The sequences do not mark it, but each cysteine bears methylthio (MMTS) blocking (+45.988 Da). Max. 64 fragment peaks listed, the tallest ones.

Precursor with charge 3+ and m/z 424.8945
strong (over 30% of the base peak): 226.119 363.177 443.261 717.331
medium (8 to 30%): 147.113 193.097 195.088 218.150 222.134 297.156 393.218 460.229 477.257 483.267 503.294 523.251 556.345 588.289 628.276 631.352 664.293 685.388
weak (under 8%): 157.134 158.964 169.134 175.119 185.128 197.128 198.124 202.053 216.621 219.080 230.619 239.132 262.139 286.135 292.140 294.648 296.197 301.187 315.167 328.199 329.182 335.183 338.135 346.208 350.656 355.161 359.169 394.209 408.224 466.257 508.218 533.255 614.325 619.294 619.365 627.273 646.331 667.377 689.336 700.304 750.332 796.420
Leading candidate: GHPAPQELPQAK
Match confidence: 99%
Molecular formula: C56H89N17O17
Theoretical neutral mass: 1271.6622 Da
Precursor mass error: -0.4 ppm
Matched intensity: 66%
Backbone bonds with an ion: 10 of 11
From protein: Hypermethylated in cancer 2 protein (Hic2, Q9JLZ6)
Position in protein: 184-195
Protein's organism: Mus musculus
Observed mass: 1271.662 Da
Residues the ladder does not order: G1-H2
Ion assignments: 443.261: y_4+, 363.177: b_4+, 226.119: internal PQ, 717.331: b_7+, 195.088: b_2+, 588.289: b_6+, 297.156: internal APQ, 556.345: y_5+, 685.388: y_6+, 218.150: y_2+, 147.113: y_1+, 222.134: y_4++, 523.251: internal PAPQE, 460.229: b_5+, 355.161: internal PQE, 230.619: b_5++, 700.304: b_7-NH3+, 329.182: y_3-NH3+, 292.140: b_3+, 294.648: b_6++, 346.208: y_3+, 796.420: y_7-NH3+, 394.209: internal PAPQ, 198.124: internal PQ-CO, 286.135: b_6-NH3++, 667.377: y_6-H2O+, 328.199: y_3-H2O+, 335.183: a_4+, 689.336: a_7+, 350.656: b_7-NH3++, 359.169: b_7++

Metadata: In terms of species, the sample is from Mus musculus. Recorded for this sample: strain: TSGFP trophoblast stem cell line; material: trophoblast stem cells; genotype: Tbl1x-3xFlag overexpression; treatment: PD0325901; dose: 3 µM; extract: anti-FLAG co-immunoprecipitation of nuclear extract, on-bead digest; method: Orbitrap Fusion Lumos. Proteins were proteolysed with trypsin. Fragmentation: HCD.